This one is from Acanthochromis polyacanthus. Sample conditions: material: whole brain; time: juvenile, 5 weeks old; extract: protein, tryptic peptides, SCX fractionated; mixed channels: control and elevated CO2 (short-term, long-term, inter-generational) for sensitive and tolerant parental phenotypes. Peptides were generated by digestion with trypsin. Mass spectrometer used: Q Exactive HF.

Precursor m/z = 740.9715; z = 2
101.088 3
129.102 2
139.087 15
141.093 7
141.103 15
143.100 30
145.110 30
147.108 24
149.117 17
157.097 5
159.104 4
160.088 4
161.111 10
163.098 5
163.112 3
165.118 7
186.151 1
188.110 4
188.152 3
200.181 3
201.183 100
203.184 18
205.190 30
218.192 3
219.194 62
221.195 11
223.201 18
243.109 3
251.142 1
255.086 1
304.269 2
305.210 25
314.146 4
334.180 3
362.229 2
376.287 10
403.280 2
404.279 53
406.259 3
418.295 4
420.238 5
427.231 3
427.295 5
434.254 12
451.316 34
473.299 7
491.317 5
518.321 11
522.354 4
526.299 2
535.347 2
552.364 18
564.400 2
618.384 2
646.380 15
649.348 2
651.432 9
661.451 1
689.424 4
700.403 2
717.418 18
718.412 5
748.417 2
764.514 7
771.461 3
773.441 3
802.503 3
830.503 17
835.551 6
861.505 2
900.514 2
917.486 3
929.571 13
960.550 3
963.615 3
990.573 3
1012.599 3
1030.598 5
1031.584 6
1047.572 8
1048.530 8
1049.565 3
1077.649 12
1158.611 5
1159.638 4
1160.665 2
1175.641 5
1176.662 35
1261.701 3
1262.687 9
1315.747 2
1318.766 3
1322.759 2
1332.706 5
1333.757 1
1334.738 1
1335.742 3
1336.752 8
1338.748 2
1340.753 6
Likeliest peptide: (itraq8)-VNQALVTK(itraq8)
P(correct): 99%
Calculated monoisotopic mass: 1479.9234 Da
Precursor mass error: +3.4 ppm
Share of listed intensity explained: 30%
Bonds covered: 7 of 7
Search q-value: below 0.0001
Ions assigned: whole tag at 305.210, int NQA at 314.146, a1 at 376.287, b1 at 404.279, int NQAL at 427.231, y1 at 451.316, y6-H2O 2+ at 473.299, b2 at 518.321, y2 at 552.364, a3 at 618.384, b3 at 646.380, y3 at 651.432, a4 at 689.424, b4 at 717.418, y4 at 764.514, a5 at 802.503, b5 at 830.503, y5 at 835.551, b6 at 929.571, y6 at 963.615, b7-H2O at 1012.599, y7 at 1077.649